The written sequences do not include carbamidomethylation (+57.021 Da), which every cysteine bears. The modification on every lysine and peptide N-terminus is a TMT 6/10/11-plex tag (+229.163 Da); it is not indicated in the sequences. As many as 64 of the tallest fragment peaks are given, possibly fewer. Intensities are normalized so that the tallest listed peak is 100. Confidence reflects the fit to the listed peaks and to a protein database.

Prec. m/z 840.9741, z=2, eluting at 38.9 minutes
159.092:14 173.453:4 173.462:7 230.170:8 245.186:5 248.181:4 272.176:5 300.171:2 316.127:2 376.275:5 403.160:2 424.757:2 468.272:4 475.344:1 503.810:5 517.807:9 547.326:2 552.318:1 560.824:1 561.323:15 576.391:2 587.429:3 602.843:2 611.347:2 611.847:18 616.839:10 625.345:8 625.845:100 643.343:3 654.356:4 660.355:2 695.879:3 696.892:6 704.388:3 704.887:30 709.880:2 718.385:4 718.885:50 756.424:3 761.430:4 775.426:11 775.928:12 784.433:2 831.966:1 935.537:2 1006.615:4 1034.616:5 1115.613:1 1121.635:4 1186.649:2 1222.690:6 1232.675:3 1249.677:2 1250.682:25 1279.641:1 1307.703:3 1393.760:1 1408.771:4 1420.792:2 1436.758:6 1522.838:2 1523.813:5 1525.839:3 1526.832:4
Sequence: KTCSVSEWII, 0.99
PTMs: only the fixed ones | Formula: C70[13C]8H127N15[15N]2O21S | Precursor mass error: +0.8 ppm | Cleavages seen: 7 of 9 | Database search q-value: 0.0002 | Protein match: Beta-microseminoprotein (MSMB, P08118) | Protein positions: 105-114 | Neutral mass: 1679.934 Da | Order not fixed by the main ion series: T2-S4
Assigned peaks: 159.09 imm(W), 230.17 intact tag, 245.19 y2, 272.18 internal-WI-CO, 300.17 internal-WI, 316.13 internal-EW, 403.16 internal-SEW, 517.81 b5(2+), 552.32 b6-H2O(2+), 561.32 b6(2+), 587.43 b1, 616.84 b7-H2O(2+), 625.85 b7(2+), 709.88 b8-H2O(2+), 718.89 b8(2+), 775.43 b9(2+), 775.93 b9(2+)+i, 831.97 parent-H2O(2+), 935.54 b4, 1006.62 a5, 1034.62 b5, 1121.64 b6, 1222.69 a7, 1232.68 b7-H2O, 1250.68 b7, 1408.77 a8, 1436.76 b8

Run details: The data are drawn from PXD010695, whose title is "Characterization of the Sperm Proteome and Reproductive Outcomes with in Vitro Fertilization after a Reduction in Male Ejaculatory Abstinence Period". The sample analysed here came from Homo sapiens. Sample details: material: sperm from semen; clinical group: normal. The digesting enzyme was trypsin. Fragment spectra were generated by HCD and measured on Orbitrap Fusion.